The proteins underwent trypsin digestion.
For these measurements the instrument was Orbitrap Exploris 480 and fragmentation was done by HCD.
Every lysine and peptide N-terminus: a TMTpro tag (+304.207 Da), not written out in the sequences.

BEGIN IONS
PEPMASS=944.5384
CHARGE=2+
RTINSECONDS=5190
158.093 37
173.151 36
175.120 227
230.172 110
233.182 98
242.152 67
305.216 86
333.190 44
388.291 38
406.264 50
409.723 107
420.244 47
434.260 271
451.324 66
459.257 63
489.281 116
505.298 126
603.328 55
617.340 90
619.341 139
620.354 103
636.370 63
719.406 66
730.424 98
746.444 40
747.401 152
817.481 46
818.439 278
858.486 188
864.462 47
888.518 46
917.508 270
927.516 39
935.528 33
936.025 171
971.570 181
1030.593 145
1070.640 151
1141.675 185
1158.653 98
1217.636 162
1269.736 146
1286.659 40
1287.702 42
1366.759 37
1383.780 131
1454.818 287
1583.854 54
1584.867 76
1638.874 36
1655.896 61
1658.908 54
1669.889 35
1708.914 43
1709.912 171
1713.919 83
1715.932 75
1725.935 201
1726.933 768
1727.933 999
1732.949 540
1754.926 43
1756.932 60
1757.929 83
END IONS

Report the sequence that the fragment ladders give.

Precursor record: m/z 944.5384 | charge 2+ | neutral mass 1887.062 Da.

y ladder as read from the C-terminus, with water plus a proton (19.018) as the base:
y1 175.120: +156.102 = R
y3 333.190: +158.070 = possibly A + S, or G + T (order not shown)
y 489.281: +156.091 = possibly R, or G + V (order not shown)
y 617.340: +128.059 = Q
y 730.424: +113.084 = L/I
y 858.486: +128.062 = Q
y 971.570: +113.084 = L/I
y 1070.640: +99.070 = V
y 1141.675: +71.035 = A
y 1269.736: +128.061 = Q
y 1383.780: +114.044 = N
y 1454.818: +71.038 = A
Interval from the last y ion to the full peptide (MH+): 433.25 = E with the terminal +304.21

b series, read from the N-terminus, starting from a proton (1.007):
b1 434.260: +433.253 = E with the terminal +304.21
b2 505.298: +71.038 = A
b3 619.341: +114.043 = N
b4 747.401: +128.060 = Q
b5 818.439: +71.038 = A
b6 917.508: +99.069 = V
b7 1030.593: +113.085 = L/I
b8 1158.653: +128.060 = Q

Putting the steps together: EANQAVLQLQ<gap 156.091><gap 158.070>R. This is not a full sequence. Mass does not tell L from I, so L stands for either.

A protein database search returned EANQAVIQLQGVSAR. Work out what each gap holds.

GV accounts for the 156.091 gap (calc. 156.090).
SA accounts for the 158.070 gap (calc. 158.069).
Calculated mass 1887.050 Da; observed 1887.062 Da.

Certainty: 99%
Identified fragments: y(1) 175.120; y(3) 333.190; y(5) 489.281; y(6) 617.340; y(7) 730.424; y(8) 858.486; y(9) 971.570; y(10) 1070.640; y(11) 1141.675; y(12) 1269.736; y(13) 1383.780; y(14) 1454.818; b(1) 434.260; b(2) 505.298; b(3) 619.341; b(4) 747.401; b(5) 818.439; b(6) 917.508; b(7) 1030.593; b(8) 1158.653; y(1)-NH3 158.093; y(13)-NH3 1366.759; y(14)-NH3^2 719.406; a(1) 406.264; p-H2O^2 935.528; p-NH3^2 936.025; internal IQ 242.152; intact tag 305.216